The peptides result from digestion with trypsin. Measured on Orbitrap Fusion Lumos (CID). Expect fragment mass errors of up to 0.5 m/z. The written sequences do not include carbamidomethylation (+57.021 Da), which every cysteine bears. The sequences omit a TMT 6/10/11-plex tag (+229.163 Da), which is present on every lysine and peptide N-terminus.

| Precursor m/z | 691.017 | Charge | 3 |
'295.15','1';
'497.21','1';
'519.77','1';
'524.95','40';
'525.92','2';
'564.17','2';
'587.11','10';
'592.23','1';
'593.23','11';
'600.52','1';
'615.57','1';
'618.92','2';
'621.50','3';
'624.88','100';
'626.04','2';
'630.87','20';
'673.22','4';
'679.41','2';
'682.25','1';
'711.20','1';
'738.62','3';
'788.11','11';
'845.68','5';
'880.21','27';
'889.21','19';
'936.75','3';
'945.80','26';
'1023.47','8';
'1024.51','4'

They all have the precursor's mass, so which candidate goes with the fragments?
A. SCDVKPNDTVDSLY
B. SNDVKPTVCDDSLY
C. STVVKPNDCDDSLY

A fits best.

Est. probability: 99%
Fragment matches: b5++ = 524.95 | b12-H2O++ = 880.21 | b13++ = 945.80 | b12++ = 889.21 | b10++ = 788.11 | y9+ = 1023.47 | b11++ = 845.68 | y9+ 13C = 1024.51 | b4-H2O+ = 673.22 | b7-H2O++ = 621.50 | b13-H2O++ = 936.75 | b9++ = 738.62 | b3+ = 592.23